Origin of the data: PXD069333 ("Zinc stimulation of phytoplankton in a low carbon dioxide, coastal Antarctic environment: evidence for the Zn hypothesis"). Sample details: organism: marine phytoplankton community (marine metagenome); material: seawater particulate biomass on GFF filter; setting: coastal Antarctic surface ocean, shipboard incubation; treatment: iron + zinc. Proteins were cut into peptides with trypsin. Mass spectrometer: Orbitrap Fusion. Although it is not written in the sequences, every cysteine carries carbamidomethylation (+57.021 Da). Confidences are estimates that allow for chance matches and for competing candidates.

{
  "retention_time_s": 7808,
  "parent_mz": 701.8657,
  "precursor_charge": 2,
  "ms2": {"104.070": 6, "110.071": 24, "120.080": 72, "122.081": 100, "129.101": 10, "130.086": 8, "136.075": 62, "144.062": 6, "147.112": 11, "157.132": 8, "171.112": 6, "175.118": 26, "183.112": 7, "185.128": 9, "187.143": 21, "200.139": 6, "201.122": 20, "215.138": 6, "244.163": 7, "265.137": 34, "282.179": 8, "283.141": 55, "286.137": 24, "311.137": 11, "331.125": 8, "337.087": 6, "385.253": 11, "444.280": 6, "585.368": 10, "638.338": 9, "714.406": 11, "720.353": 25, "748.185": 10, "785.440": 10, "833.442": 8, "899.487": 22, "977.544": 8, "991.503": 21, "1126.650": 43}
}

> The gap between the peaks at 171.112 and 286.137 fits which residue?
The spacing comes out at 115.025. That corresponds to aspartate (D), residue mass 115.027.

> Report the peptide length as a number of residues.
A total of 13 residues.

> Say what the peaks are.
175.118 [y1 +R] | 385.253 [y3 +PL] | 585.368 [y5 +SL] | 714.406 [y6 +E] | 785.440 [y7 +A] | 899.487 [y8 +N] | 171.112 [b2 +LG] | 286.137 [b3 +D] | 120.080 [imm(F)]

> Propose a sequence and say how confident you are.
LGDAFNAESLPLR
Estimated probability: 99%

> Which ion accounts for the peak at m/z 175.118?
The m/z 175.118 peak is y1, meaning the last residue (R), charge 1+.